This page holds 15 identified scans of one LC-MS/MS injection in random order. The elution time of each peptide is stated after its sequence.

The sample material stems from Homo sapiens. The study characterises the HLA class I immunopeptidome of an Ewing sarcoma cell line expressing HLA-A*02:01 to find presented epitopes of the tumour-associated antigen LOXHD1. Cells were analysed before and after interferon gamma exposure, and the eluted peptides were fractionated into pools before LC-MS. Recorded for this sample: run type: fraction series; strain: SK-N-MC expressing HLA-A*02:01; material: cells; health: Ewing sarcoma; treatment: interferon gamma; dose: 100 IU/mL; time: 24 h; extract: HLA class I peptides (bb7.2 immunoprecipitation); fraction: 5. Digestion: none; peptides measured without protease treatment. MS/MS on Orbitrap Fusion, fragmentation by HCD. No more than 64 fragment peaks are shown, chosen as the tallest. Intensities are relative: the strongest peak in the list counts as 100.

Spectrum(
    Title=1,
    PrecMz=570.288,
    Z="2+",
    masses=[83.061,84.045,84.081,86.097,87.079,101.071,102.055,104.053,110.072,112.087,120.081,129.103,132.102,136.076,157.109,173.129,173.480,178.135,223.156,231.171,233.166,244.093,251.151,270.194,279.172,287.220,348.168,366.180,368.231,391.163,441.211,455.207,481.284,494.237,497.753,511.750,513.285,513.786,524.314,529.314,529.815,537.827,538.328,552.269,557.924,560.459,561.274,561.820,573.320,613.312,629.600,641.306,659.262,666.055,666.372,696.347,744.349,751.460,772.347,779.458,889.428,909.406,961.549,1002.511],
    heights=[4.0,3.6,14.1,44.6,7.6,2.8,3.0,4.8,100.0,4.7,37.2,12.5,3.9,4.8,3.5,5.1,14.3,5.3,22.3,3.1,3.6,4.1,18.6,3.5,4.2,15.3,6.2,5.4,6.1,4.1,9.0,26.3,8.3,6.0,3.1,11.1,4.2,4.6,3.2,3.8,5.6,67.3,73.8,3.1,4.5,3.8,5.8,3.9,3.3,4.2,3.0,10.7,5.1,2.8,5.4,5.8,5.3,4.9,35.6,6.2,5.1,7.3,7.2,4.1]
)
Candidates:
1. HLDQFMHIV (confidence 99%)
Fragment annotation: y2+ 231.17, y3+ 368.23, y7+ 889.43, y8+ 1002.51, b2+ 251.15, b3+ 366.18, b4+ 494.24, b5+ 641.31, b6+ 772.35, b7+ 909.41, b7++ 455.21, b8++ 511.75, b3-H2O+ 348.17, a2+ 223.16, a5+ 613.31, a6+ 744.35, int. DQ 244.09, int. DQF 391.16, imm Q-NH3 84.05, imm L/I 86.10, imm Q 101.07, imm M 104.05, imm H 110.07, imm F 120.08
RT: 68.8 min

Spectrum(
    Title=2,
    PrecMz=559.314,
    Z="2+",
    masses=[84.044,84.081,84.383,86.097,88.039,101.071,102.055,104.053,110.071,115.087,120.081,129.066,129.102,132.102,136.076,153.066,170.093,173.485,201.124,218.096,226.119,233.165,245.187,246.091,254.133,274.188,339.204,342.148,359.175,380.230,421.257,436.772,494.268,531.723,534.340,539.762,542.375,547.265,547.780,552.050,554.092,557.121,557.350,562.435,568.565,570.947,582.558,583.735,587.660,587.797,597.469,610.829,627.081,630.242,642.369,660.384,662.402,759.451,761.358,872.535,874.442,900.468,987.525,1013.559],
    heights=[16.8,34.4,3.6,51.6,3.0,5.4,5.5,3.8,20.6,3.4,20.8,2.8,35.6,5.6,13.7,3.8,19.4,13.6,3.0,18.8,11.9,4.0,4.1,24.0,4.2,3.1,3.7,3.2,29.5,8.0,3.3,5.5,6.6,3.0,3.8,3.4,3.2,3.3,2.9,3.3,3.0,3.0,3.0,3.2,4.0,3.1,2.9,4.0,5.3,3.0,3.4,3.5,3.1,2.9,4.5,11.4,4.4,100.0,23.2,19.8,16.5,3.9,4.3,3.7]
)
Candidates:
1. NMLPQIFRV (confidence 99%)
Fragment annotation: y2+ 274.19, y3+ 421.26, y4+ 534.34, y5+ 662.40, y6+ 759.45, y6++ 380.23, y7+ 872.54, y7++ 436.77, b2+ 246.09, b3+ 359.18, b3-NH3+ 342.15, a2+ 218.10, int. PQ 226.12, int. LPQ 339.20, int. PQIFR 642.37, imm Q-NH3 84.04, imm L/I 86.10, imm Q 101.07, imm M 104.05, imm F 120.08
RT: 86.8 min

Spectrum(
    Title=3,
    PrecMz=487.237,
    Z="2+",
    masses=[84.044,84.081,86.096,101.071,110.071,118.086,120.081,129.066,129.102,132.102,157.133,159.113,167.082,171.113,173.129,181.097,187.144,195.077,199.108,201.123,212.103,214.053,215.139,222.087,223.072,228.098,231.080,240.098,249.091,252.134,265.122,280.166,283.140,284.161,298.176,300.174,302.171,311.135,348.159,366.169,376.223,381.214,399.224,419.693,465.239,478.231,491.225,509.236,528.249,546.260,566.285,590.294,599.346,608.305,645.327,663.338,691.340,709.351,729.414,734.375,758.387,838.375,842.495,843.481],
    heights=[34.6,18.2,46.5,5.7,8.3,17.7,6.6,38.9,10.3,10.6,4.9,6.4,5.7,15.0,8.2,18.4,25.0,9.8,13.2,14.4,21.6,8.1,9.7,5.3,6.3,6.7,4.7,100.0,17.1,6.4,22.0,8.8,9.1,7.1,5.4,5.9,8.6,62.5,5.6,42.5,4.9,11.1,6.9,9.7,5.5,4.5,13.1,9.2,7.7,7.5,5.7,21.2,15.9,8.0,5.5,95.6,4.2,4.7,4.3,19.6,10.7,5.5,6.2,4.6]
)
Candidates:
1. (pyro)-QQAPTVTM(ox)V (confidence 99%)
Fragment annotation: y1+ 118.09, y2+ 265.12, y3+ 366.17, y4+ 465.24, y5+ 566.29, y6+ 663.34, y7+ 734.38, b2+ 240.10, b3+ 311.14, b5+ 509.24, b6+ 608.31, b7+ 709.35, y2-CH4SO+ 201.12, y3-CH4SO+ 302.17, y3-H2O+ 348.16, y6-H2O+ 645.33, b2-H2O+ 222.09, b2-NH3+ 223.07, b5-H2O+ 491.23, b6-H2O+ 590.29, b7-H2O+ 691.34, b8-H2O+ 838.38, a1+ 84.04, a2+ 212.10, a3+ 283.14, prec-H2O++ 478.23, int. PT-CO 171.11, int. PT-H2O 181.10, int. PT 199.11, int. TM(ox)-H2O 231.08, int. TM(ox) 249.09, int. PTV-H2O 280.17, int. PTV 298.18, int. PTVT 399.22, int. PTVTM(ox) 546.26, imm Q 101.07
RT: 69.4 min

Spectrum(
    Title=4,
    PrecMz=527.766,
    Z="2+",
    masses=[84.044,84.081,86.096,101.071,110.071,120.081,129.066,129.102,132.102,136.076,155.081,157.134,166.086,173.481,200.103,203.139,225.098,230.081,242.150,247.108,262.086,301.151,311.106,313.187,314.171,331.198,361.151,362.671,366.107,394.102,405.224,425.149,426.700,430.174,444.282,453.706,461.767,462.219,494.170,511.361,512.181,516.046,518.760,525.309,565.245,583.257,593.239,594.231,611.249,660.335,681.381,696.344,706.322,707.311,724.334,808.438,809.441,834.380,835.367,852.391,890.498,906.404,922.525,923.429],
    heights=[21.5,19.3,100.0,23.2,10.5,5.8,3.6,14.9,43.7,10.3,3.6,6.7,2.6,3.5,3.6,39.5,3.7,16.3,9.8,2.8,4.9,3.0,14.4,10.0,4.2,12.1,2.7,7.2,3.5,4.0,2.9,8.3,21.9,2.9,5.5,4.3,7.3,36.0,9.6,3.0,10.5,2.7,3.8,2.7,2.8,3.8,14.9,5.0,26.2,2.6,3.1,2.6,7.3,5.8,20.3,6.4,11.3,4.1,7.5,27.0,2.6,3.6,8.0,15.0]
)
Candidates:
1. YM(ox)NSVIQAL (confidence 99%)
Fragment annotation: y1+ 132.10, y2+ 203.14, y3+ 331.20, y4+ 444.28, b2+ 311.11, b3+ 425.15, b4+ 512.18, b5+ 611.25, b6+ 724.33, b7+ 852.39, b8+ 923.43, y3-H2O+ 313.19, y3-NH3+ 314.17, b2-CH4SO+ 247.11, b3-CH4SO+ 361.15, b4-H2O+ 494.17, b5-H2O+ 593.24, b6-CH4SO+ 660.34, b6-H2O+ 706.32, b6-NH3+ 707.31, b7-H2O+ 834.38, b7-NH3+ 835.37, b8-NH3+ 906.40, a5+ 583.26, prec-H2O++ 518.76, int. QA 200.10, int. IQ 242.15, int. M(ox)N 262.09, int. NSV 301.15, imm Q-NH3 84.04, imm L/I 86.10, imm Q 101.07, imm Y 136.08
RT: 73.4 min

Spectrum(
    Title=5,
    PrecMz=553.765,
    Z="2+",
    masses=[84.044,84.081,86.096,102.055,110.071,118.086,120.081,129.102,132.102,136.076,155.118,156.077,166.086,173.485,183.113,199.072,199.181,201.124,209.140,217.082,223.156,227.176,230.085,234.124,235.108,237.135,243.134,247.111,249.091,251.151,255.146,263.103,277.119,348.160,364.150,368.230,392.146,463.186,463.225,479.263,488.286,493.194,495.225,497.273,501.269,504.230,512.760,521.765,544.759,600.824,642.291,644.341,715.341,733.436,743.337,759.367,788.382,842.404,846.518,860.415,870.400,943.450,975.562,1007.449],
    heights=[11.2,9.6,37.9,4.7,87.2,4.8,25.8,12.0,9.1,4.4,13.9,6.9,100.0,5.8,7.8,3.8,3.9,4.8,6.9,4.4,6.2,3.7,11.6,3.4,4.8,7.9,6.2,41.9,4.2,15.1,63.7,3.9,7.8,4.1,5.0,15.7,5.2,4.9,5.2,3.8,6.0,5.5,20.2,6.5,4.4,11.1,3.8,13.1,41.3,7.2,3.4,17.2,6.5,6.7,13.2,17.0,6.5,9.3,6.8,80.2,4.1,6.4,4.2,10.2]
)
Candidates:
1. VM(ox)TDFELHV (confidence 99%)
Fragment annotation: y1+ 118.09, y2+ 255.15, y3+ 368.23, y4+ 497.27, y5+ 644.34, y6+ 759.37, y7+ 860.42, y8+ 1007.45, y8++ 504.23, b2+ 247.11, b3+ 348.16, b4+ 463.19, b8++ 495.23, y2-H2O+ 237.14, y4-H2O+ 479.26, y7-H2O+ 842.40, y8-CH4SO+ 943.45, b2-CH4SO+ 183.11, b7-CH4SO+ 788.38, prec-CH4SO++ 521.77, prec-H2O++ 544.76, int. TD-H2O 199.07, int. TD 217.08, int. LH-CO 223.16, int. DF-CO 235.11, int. EL 243.13, int. M(ox)T 249.09, int. LH 251.15, int. DF 263.10, int. FE 277.12, int. TDF 364.15, int. DFE 392.15, int. TDFE 493.19, imm E-H2O 84.04, imm L/I 86.10, imm E 102.06, imm H 110.07, imm F 120.08
RT: 66.8 min

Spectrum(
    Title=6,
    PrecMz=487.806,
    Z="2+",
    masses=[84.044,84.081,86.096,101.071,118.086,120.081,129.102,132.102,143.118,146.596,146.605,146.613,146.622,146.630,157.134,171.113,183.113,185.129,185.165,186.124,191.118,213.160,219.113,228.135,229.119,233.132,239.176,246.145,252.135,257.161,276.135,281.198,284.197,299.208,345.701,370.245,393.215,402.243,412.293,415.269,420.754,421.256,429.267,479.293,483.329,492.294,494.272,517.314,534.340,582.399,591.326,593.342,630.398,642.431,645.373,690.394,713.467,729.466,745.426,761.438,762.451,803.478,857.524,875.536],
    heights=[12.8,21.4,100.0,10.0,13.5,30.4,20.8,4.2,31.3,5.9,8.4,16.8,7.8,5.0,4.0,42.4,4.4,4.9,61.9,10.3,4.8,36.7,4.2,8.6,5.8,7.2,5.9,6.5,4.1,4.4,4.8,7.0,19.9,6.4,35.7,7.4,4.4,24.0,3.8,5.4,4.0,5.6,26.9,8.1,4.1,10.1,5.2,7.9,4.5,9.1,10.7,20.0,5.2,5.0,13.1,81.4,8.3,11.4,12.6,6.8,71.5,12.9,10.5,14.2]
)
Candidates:
1. VLGKLAFQV (confidence 99%)
Fragment annotation: y1+ 118.09, y2+ 246.15, y3+ 393.22, y7+ 762.45, y8+ 875.54, b2+ 213.16, b6+ 582.40, b7+ 729.47, b8+ 857.52, b8++ 429.27, y2-H2O+ 228.14, y2-NH3+ 229.12, y7-NH3+ 745.43, b8-NH3++ 420.75, a2+ 185.17, prec-NH3++ 479.29, int. LA-CO 157.13, int. LA 185.13, int. GK 186.12, int. AF-CO 191.12, int. AF 219.11, int. FQ 276.14, int. LGK 299.21, int. GKLA 370.25, int. LGKL 412.29, imm Q-NH3 84.04, imm K-NH3 84.08, imm L/I 86.10, imm Q 101.07, imm F 120.08
Probable co-eluting peptide: AVLPTAFRV/2 at m/z 487.30, with b2+ 171.11, b3+ 284.20, y3+ 421.26, y4+ 492.29, y5+ 593.34, y6+ 690.39, y7+ 803.48
RT: 71.1 min

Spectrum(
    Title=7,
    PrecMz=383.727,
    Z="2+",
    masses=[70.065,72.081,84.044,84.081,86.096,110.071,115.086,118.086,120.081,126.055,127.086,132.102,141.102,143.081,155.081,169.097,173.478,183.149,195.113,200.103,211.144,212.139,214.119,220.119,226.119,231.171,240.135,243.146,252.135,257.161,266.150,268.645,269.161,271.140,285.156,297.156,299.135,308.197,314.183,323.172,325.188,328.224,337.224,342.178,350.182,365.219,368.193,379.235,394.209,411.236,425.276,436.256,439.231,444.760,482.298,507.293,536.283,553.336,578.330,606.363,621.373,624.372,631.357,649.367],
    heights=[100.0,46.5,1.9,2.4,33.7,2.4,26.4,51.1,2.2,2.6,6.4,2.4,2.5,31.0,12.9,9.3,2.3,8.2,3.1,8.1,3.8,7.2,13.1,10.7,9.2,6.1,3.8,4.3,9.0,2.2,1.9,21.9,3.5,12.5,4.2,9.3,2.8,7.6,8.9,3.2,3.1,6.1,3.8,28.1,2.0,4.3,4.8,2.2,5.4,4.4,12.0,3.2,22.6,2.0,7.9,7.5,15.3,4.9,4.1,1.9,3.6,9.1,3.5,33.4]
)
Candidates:
1. AAAAGPPLV (confidence 99%)
Fragment annotation: y1+ 118.09, y2+ 231.17, y3+ 328.22, y4+ 425.28, y5+ 482.30, y6+ 553.34, y7+ 624.37, b2+ 143.08, b3+ 214.12, b4+ 285.16, b5+ 342.18, b6+ 439.23, b7+ 536.28, b8+ 649.37, b8-H2O+ 631.36, a2+ 115.09, a4+ 257.16, a5+ 314.18, a6+ 411.24, a8+ 621.37, int. GP-CO 127.09, int. GP 155.08, int. PL-CO 183.15, int. PP 195.11, int. AAG 200.10, int. PL 211.14, int. AGP 226.12, int. GPP 252.14, int. AAAG 271.14, int. AAGP 297.16, int. PPL 308.20, int. AGPP 323.17, int. GPPL 365.22, imm P 70.07, imm V 72.08, imm L/I 86.10
RT: 56.6 min

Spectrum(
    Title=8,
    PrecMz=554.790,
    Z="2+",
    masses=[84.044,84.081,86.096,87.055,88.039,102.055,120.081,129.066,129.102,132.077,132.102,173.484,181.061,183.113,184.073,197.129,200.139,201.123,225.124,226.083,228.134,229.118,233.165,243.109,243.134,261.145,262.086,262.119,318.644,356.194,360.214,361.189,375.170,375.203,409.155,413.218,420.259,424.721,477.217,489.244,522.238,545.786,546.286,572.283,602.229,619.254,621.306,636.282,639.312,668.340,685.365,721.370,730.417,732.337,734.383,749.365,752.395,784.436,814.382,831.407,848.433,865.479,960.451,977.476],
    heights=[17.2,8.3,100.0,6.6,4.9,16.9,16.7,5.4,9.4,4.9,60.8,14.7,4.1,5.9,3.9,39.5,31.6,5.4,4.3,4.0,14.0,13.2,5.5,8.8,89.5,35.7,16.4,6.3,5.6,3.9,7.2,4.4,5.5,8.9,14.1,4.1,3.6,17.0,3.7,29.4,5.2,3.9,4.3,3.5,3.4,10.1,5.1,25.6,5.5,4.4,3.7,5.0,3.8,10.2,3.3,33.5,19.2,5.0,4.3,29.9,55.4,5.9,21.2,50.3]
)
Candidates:
1. NLFNM(ox)IVEI (confidence 99%)
Fragment annotation: y1+ 132.10, y2+ 261.15, y3+ 360.21, y6+ 734.38, b2+ 228.13, b3+ 375.20, b4+ 489.24, b5+ 636.28, b6+ 749.37, b7+ 848.43, b8+ 977.48, y2-H2O+ 243.13, b5-CH4SO+ 572.28, b5-NH3+ 619.25, b6-CH4SO+ 685.37, b6-NH3+ 732.34, b7-CH4SO+ 784.44, b7-NH3+ 831.41, b8-NH3+ 960.45, a1+ 87.06, a2+ 200.14, a6+ 721.37, prec-H2O++ 545.79, int. VE-CO 201.12, int. VE 229.12, int. NM(ox) 262.09, int. FN 262.12, int. NM(ox)I 375.17, int. FNM(ox) 409.16, int. LFNM(ox) 522.24, imm E-H2O 84.04, imm L/I 86.10, imm E 102.06, imm F 120.08, prec-H2O++ 13C 546.29
RT: 108.7 min

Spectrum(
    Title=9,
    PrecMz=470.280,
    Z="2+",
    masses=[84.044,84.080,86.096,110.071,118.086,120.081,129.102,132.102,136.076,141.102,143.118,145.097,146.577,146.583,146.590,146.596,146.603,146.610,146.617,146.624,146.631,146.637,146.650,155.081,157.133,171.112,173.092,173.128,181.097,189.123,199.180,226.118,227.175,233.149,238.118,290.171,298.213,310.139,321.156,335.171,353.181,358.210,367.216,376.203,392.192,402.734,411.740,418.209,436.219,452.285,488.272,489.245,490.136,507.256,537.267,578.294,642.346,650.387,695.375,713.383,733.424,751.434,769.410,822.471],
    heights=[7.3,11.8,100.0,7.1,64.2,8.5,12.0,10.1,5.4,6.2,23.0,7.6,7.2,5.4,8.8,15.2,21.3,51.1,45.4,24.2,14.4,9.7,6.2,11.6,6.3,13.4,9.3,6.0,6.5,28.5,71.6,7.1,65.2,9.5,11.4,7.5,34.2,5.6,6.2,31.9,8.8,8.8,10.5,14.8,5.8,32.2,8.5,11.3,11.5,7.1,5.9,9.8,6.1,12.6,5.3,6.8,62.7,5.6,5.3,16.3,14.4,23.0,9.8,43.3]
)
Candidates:
1. LIAPGPTTAV (confidence 99%)
Fragment annotation: y1+ 118.09, y2+ 189.12, y3+ 290.17, y5+ 488.27, y7+ 642.35, y8+ 713.38, b2+ 227.18, b3+ 298.21, b5+ 452.29, b7+ 650.39, b8+ 751.43, b9+ 822.47, y2-H2O+ 171.11, y8-H2O+ 695.38, b8-H2O+ 733.42, a2+ 199.18, int. TA-CO 145.10, int. PG 155.08, int. TA 173.09, int. APG 226.12, int. PGPT 353.18, imm L/I 86.10
RT: 62.6 min

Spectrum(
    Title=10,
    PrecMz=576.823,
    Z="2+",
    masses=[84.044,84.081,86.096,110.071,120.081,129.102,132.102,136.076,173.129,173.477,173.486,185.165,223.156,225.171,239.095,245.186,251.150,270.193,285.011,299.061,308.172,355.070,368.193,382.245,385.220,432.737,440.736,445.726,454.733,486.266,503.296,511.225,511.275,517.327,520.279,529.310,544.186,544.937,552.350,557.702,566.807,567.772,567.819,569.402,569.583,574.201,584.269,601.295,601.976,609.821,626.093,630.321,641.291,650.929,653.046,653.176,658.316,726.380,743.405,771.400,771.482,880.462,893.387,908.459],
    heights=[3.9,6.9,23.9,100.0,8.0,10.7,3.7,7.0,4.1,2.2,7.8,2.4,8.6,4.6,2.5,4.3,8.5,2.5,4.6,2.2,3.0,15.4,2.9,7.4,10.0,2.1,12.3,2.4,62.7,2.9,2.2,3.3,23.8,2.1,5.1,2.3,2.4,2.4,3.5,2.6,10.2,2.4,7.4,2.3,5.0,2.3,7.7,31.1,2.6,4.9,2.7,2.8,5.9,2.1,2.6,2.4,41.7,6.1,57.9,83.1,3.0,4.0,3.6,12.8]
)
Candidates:
1. RLDTDGIHLL (confidence 99%)
Fragment annotation: y1+ 132.10, y2+ 245.19, y3+ 382.25, y5+ 552.35, b2+ 270.19, b3+ 385.22, b4+ 486.27, b5+ 601.30, b6+ 658.32, b7+ 771.40, b8+ 908.46, b8++ 454.73, b9++ 511.28, b3-NH3+ 368.19, b5-NH3+ 584.27, b6-NH3+ 641.29, b8-H2O++ 445.73, a6+ 630.32, a7+ 743.41, a8+ 880.46, prec-H2O++ 567.82, int. IH-CO 223.16, int. IH 251.15, int. GIH 308.17, imm L/I 86.10, imm H 110.07
RT: 66.4 min

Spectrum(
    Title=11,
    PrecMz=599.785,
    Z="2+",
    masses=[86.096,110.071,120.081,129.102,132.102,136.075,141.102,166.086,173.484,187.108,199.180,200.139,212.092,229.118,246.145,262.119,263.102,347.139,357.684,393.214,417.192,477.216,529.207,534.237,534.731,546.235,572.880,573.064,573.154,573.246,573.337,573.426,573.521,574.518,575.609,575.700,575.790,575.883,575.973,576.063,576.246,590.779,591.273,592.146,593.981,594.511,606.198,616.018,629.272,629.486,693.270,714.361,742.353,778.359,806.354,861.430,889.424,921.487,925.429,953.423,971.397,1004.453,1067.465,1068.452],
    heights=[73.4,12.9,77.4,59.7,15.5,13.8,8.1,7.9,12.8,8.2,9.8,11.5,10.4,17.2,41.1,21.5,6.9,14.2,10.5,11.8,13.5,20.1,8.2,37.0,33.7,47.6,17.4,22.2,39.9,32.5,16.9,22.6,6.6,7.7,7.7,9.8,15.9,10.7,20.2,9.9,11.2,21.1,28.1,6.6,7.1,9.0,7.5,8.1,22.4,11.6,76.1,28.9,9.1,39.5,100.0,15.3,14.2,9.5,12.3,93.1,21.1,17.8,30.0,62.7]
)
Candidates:
1. RMEEM(ox)IFNL (confidence 99%)
Fragment annotation: y1+ 132.10, y2+ 246.15, y3+ 393.21, b3+ 417.19, b4+ 546.24, b5+ 693.27, b5++ 347.14, b6+ 806.35, b7+ 953.42, b7++ 477.22, b8+ 1067.47, b8++ 534.24, y2-NH3+ 229.12, b4-NH3+ 529.21, b5-CH4SO+ 629.27, b6-CH4SO+ 742.35, b7-CH4SO+ 889.42, a6+ 778.36, a7+ 925.43, prec-H2O++ 590.78, prec-NH3++ 591.27, int. FN 262.12, imm L/I 86.10, imm F 120.08
RT: 75.0 min

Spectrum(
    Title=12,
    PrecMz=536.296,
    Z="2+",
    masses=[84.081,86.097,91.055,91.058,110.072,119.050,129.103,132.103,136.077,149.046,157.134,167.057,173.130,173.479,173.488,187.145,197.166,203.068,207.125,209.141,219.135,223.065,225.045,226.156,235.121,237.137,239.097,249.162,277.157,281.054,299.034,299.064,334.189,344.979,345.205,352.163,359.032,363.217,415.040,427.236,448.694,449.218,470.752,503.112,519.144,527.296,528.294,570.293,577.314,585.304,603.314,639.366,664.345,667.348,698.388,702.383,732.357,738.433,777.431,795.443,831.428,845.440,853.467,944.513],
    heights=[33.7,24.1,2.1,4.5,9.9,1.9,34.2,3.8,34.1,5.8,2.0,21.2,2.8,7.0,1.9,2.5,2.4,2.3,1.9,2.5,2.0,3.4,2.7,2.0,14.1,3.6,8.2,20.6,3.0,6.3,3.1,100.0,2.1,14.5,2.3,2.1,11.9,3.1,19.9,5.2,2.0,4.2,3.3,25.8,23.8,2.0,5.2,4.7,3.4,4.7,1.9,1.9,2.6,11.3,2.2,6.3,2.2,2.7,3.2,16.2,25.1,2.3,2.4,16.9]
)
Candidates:
1. YIKPHVDSI (confidence 99%)
Fragment annotation: y1+ 132.10, y2+ 219.14, y5+ 570.29, y6+ 667.35, y7+ 795.44, b2+ 277.16, b5+ 639.37, b6+ 738.43, b7+ 853.47, b7++ 427.24, b8++ 470.75, y7-H2O+ 777.43, a2+ 249.16, prec-H2O++ 527.30, int. PHV 334.19, int. HVD 352.16, int. KPH 363.22, int. PHVD 449.22, imm K-NH3 84.08, imm L/I 86.10, imm H 110.07, imm Y 136.08
RT: 38.3 min

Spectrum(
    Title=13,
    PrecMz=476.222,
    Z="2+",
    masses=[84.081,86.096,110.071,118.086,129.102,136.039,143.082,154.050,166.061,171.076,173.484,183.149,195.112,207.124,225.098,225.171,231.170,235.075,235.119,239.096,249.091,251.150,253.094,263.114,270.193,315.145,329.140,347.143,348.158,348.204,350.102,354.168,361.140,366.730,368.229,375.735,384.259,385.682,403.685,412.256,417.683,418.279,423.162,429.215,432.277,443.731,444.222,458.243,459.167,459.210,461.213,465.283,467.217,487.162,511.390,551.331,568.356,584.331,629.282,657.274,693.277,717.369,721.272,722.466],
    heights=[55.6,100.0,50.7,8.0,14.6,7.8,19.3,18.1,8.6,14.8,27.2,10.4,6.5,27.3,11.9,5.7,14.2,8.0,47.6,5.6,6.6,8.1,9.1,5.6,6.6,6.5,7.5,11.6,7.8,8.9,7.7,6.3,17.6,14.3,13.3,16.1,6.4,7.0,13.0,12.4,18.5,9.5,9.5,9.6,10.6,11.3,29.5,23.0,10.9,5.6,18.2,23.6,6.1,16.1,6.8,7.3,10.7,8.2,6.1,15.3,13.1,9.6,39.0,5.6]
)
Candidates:
1. SM(ox)DHPHLV (confidence 99%)
Fragment annotation: y1+ 118.09, y2+ 231.17, y3+ 368.23, y4+ 465.28, y6+ 717.37, b2+ 235.08, b3+ 350.10, b4+ 487.16, b6+ 721.27, b6++ 361.14, b7++ 417.68, b2-CH4SO+ 171.08, b4-CH4SO+ 423.16, b6-CH4SO+ 657.27, a4+ 459.17, a6+ 693.28, prec-CH4SO++ 444.22, prec-H2O++ 467.22, int. PHL 348.20, imm L/I 86.10, imm H 110.07
RT: 27.2 min

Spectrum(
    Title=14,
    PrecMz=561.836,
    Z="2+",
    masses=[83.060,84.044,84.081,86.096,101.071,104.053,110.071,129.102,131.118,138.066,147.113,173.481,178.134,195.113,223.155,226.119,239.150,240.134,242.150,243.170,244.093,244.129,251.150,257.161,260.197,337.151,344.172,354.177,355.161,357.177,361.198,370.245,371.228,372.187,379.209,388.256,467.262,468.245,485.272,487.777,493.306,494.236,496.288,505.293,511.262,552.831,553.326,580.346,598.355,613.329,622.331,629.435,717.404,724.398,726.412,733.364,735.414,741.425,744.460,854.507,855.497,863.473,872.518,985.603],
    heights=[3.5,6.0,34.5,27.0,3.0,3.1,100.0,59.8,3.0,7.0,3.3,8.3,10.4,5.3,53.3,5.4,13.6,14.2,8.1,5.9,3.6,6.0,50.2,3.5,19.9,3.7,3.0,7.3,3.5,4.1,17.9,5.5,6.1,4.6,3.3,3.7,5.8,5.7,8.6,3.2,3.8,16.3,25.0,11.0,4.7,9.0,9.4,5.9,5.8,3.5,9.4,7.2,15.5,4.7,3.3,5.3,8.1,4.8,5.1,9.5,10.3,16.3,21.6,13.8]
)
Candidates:
1. HLQDKIQKL (confidence 99%)
Fragment annotation: y2+ 260.20, y3+ 388.26, y5+ 629.44, y6+ 744.46, y7+ 872.52, y8+ 985.60, y8++ 493.31, b2+ 251.15, b3+ 379.21, b4+ 494.24, b5+ 622.33, b6+ 735.41, b7+ 863.47, b8++ 496.29, y2-NH3+ 243.17, y3-H2O+ 370.25, y3-NH3+ 371.23, y7-H2O+ 854.51, y7-NH3+ 855.50, b3-H2O+ 361.20, b6-H2O+ 717.40, b8-NH3++ 487.78, a2+ 223.16, prec-H2O++ 552.83, prec-NH3++ 553.33, int. LQ 242.15, int. QD 244.09, int. DK 244.13, int. QK 257.16, int. LQD 357.18, int. QDK 372.19, int. LQDK 485.27, imm Q-NH3 84.04, imm K-NH3 84.08, imm L/I 86.10, imm Q 101.07, imm H 110.07
RT: 33.0 min

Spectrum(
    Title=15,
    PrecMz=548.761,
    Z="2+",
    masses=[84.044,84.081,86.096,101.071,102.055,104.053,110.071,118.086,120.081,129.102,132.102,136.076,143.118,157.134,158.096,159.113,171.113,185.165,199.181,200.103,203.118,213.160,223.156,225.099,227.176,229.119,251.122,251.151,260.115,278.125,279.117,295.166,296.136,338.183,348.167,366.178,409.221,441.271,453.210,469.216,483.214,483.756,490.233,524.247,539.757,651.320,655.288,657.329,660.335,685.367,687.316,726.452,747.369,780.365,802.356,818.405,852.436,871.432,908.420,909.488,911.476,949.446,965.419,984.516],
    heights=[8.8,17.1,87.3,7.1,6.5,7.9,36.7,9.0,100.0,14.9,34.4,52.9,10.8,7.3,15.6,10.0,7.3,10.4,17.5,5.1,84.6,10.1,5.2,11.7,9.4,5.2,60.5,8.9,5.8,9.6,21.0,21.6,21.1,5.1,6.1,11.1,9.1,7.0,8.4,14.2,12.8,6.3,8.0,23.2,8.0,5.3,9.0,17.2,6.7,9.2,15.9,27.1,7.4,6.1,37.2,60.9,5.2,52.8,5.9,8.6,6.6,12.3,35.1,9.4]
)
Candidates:
1. FMASHLDYL (confidence 99%)
Fragment annotation: y1+ 132.10, y2+ 295.17, y5+ 660.34, y6+ 747.37, y7+ 818.41, y8+ 949.45, b2+ 279.12, b7+ 802.36, b8+ 965.42, b8++ 483.21, a2+ 251.12, prec-H2O++ 539.76, int. HL-CO 223.16, int. SH 225.10, int. LD 229.12, int. HL 251.15, int. ASH-H2O 278.13, int. ASH 296.14, int. SHL 338.18, int. HLD 366.18, int. ASHL 409.22, int. SHLD 453.21, imm L/I 86.10, imm M 104.05, imm H 110.07, imm F 120.08, imm Y 136.08
RT: 70.7 min